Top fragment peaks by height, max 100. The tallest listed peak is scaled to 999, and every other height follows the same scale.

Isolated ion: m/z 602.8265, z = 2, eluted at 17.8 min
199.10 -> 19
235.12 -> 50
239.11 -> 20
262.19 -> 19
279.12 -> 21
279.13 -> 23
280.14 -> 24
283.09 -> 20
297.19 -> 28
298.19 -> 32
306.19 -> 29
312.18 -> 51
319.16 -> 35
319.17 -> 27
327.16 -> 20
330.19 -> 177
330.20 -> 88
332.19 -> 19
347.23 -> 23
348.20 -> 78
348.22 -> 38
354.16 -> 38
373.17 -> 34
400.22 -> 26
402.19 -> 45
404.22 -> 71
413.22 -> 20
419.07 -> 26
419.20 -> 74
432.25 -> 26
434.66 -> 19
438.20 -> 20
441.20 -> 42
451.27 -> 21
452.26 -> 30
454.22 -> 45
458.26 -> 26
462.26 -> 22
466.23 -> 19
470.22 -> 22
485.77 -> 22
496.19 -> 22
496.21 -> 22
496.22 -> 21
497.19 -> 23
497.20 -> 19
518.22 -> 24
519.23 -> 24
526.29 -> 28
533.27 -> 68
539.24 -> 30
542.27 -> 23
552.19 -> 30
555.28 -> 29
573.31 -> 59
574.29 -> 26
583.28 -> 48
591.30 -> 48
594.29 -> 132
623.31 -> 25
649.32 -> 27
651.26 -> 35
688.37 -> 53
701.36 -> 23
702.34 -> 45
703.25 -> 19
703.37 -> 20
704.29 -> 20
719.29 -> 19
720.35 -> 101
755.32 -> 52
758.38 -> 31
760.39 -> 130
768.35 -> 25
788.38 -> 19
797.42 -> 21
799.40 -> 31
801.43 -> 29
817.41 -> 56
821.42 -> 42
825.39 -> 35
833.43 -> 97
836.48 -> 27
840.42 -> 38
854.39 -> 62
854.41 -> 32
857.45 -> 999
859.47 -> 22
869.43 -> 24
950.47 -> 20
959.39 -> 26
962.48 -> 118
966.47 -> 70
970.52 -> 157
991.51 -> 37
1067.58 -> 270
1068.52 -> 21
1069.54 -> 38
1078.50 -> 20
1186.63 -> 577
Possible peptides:
1. HPIPGAVESAAR (99%)
Mods: none
Precursor error: +2.0 ppm
Bond coverage: 8 of 11
Measured neutral mass: 1203.638 Da
Fragment assignments:
  235.12 b2
  330.19 b3-H2O
  348.20 b3
  404.22 y4
  485.77 y10^2
  533.27 y5
  573.31 b6
  703.37 y7
  760.39 y8
  801.43 b8
  840.42 y9-NH3
  857.45 y9
  970.52 y10
  1067.58 y11
Likely also present: HTIVGDYTDGK, charge 2, m/z 603.29; its peaks: b2 239.11, b4 451.27, b6 623.31, y7 755.32, y8 854.39, y10 1068.52

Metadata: The digestion used trypsin. Data were collected on timsTOF Pro.